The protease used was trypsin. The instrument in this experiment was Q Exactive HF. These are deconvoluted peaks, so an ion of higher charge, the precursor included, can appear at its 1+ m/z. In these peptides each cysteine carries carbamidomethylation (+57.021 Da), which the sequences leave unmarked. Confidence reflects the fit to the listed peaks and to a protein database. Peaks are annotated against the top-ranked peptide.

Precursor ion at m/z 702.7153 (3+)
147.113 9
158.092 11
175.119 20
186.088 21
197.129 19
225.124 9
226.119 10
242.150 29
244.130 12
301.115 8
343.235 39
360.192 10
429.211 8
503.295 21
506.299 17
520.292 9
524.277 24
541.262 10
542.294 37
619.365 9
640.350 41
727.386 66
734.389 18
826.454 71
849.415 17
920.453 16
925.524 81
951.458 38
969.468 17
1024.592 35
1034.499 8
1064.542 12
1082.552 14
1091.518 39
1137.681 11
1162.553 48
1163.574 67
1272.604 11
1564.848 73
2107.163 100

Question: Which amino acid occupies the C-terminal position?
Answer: R = arginine.

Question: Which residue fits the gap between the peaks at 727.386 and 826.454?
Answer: The residue matching the gap of 99.068 is valine (V), residue mass 99.068.

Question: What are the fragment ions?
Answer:
a2: 158.092
y1: 175.119
b2: 186.088
internal DK: 244.130
b3: 301.115
b4: 429.211
y5: 503.295
internal PDGGTL: 541.262
b5: 542.294
y6: 640.350
y7: 727.386
y8: 826.454
y9: 925.524
b10-H2O: 951.458
b10: 969.468
y10: 1024.592
b11-H2O: 1064.542
b11: 1082.552
y11: 1137.681
y16: 1564.848

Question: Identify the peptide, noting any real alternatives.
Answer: NADKLPDGGTLVVVSHGGTIR
How sure: 99%

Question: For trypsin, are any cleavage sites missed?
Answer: 1 missed: after K4.

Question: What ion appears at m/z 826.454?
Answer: m/z 826.454 is assigned as y8, that is, the last 8 residues (VSHGGTIR), charge 1+.